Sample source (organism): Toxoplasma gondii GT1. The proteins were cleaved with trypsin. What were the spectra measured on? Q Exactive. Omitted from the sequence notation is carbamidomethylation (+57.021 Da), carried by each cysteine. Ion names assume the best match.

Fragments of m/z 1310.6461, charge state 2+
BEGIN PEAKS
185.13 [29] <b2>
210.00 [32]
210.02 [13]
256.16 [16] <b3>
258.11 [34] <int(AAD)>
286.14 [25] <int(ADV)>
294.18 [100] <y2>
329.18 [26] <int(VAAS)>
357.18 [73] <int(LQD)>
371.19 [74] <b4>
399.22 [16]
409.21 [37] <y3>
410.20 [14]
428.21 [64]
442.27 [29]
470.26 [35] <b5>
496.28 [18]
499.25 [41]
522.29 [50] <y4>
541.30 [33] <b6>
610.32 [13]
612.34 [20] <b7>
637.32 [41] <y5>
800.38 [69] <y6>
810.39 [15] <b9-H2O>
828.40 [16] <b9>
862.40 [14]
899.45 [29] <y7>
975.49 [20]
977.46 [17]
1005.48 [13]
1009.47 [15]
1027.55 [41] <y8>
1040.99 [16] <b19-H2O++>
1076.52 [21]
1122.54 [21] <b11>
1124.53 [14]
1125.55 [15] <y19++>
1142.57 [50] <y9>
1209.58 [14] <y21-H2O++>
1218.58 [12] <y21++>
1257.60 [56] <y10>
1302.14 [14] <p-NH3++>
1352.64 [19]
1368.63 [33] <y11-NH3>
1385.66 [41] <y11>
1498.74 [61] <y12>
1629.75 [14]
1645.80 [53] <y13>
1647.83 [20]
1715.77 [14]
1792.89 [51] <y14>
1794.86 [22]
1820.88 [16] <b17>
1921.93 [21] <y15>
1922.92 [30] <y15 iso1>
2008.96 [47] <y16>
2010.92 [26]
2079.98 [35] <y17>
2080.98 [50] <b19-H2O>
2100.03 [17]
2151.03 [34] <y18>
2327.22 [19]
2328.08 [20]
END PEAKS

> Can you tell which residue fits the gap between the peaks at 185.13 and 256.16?
Delta = 71.03; match: alanine (A) (residue mass 71.04).

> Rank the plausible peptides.
IAADVAASEFFLQDDKVYDLDFK
Conf.: confident
Also possible: n/a

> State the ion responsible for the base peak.
The ion observed at m/z 294.18 is y2. It represents the last 2 residues (FK), charge 1+.

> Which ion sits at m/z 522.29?
m/z 522.29 corresponds to y4, i.e. the last 4 residues (LDFK), charge 1+.

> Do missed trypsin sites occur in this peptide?
1: after K16.

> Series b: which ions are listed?
b2, b3, b4, b5, b6, b7, b9, b11 and b17.